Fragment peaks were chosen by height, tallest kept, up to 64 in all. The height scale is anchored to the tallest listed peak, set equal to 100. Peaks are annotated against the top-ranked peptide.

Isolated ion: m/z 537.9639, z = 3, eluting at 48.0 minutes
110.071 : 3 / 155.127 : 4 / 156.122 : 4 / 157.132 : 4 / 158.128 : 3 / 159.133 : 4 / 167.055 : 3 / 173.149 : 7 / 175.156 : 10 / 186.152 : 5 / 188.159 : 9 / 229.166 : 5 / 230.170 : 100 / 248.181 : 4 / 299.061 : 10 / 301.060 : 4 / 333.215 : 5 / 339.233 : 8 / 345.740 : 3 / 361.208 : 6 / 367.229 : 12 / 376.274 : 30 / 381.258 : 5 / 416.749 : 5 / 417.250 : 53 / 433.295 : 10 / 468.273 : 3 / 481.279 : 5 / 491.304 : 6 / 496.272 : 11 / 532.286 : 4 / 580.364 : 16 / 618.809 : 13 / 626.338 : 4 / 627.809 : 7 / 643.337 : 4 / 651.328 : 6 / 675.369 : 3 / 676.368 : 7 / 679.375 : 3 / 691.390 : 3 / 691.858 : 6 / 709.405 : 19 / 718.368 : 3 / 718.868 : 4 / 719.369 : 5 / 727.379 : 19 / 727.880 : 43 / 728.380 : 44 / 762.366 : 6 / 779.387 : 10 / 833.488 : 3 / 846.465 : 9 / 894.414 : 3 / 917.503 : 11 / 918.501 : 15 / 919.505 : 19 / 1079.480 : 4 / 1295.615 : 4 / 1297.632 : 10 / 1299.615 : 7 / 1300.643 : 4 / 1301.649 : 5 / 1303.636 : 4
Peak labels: cleaved tag at 230.170, b3 2+ at 417.250, y1 at 376.274, b6 2+ at 618.809, y4 at 779.387, y2 at 491.304, b1 at 361.208, y4-NH3 at 762.366, y3 at 651.328, b4 2+ at 481.279, a1 at 333.215, y6 2+ at 626.338, prec-NH3 3+ at 532.286, y5 at 894.414, b3 at 833.488
First choice: (tmt)-MK(tmt)DQC(cam)DK(tmt) (0.99)
Modified residues: a TMT 6/10/11-plex tag on the N-terminus, a TMT 6/10/11-plex tag on K2, carbamidomethylation on C5 and a TMT 6/10/11-plex tag on K7; Elemental formula: C59[13C]12H121N14[15N]3O20S2; Monoisotopic mass: 1610.8729 Da; Precursor error: -1.9 ppm; Matched intensity: 38%; Bond coverage: 6 of 6; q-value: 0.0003; Protein match: Clusterin (CLU, A0ABI7ZKA1); Protein positions: 307-313; Organism: Felis catus

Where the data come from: Sampled organism(s): Felis catus. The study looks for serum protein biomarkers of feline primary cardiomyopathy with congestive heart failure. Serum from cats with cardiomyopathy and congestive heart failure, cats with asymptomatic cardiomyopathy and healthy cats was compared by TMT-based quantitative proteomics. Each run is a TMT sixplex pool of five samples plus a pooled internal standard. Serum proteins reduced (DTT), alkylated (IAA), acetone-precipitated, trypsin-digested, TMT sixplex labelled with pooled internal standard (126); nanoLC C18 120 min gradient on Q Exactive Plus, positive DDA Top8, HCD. Experimental condition: material: serum. Digest: trypsin.